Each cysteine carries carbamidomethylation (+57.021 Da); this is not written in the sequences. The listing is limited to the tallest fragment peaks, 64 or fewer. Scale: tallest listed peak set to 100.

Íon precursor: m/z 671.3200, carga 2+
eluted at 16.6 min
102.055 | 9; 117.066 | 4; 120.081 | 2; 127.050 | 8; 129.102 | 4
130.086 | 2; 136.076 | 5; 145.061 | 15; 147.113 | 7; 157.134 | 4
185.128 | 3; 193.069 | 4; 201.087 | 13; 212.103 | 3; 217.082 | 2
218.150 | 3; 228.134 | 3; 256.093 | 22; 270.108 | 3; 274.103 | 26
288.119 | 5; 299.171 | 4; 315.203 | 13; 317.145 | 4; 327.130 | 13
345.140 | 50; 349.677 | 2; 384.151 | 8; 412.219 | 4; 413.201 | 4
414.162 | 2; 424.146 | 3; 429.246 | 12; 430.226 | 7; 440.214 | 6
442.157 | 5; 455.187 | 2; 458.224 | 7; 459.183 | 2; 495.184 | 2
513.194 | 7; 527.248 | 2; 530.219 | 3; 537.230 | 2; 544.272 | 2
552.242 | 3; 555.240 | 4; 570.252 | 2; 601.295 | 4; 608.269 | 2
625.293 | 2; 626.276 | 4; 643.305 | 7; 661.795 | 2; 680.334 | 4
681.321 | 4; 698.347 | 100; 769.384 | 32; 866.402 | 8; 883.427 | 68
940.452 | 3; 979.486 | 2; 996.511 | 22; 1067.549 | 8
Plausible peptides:
1. GSEAINAPGDNPAK with an M+1 precursor 90%
Molecular formula: C55H89N17O22 | Backbone bonds with an ion: 12 of 13 | Protein: Complement C1r subcomponent-like protein (C1RL, Q9NZP8) | Order not shown by the fragments: G1-S2
Peaks accounted for:
m/z 147.113: y_1
m/z 218.150: y_2
m/z 315.203: y_3
m/z 429.246: y_4
m/z 544.272: y_5
m/z 601.295: y_6
m/z 698.347: y_7
m/z 349.677: y_7(2+)
m/z 769.384: y_8
m/z 883.427: y_9
m/z 996.511: y_10
m/z 1067.549: y_11
m/z 145.061: b_2
m/z 274.103: b_3
m/z 345.140: b_4
m/z 458.224: b_5
m/z 643.305: b_7
m/z 129.102: y_1-H2O
m/z 130.086: y_1-NH3
m/z 412.219: y_4-NH3
m/z 527.248: y_5-NH3
m/z 680.334: y_7-H2O
m/z 681.321: y_7-NH3
m/z 866.402: y_9-NH3
m/z 979.486: y_10-NH3
m/z 127.050: b_2-H2O
m/z 256.093: b_3-H2O
m/z 327.130: b_4-H2O
m/z 440.214: b_5-H2O
m/z 555.240: b_6-NH3
m/z 625.293: b_7-H2O
m/z 626.276: b_7-NH3
m/z 117.066: a_2
m/z 317.145: a_4
m/z 157.134: internal AI-CO
m/z 185.128: internal AI
m/z 201.087: internal EA
m/z 212.103: internal NP
m/z 217.082: internal SE
m/z 228.134: internal IN
m/z 270.108: internal PGD
m/z 288.119: internal SEA
m/z 299.171: internal AIN
m/z 384.151: internal PGDN
m/z 552.242: internal PGDNPA
m/z 102.055: imm(E)

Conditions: The sample was sourced from Homo sapiens. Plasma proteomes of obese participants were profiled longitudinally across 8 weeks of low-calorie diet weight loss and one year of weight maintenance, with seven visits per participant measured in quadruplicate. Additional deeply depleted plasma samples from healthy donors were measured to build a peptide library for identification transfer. Conditions of this sample: material: blood plasma; clinical group: obesity; extract: undepleted plasma digest. Cleavage enzyme: trypsin. Fragmented using HCD.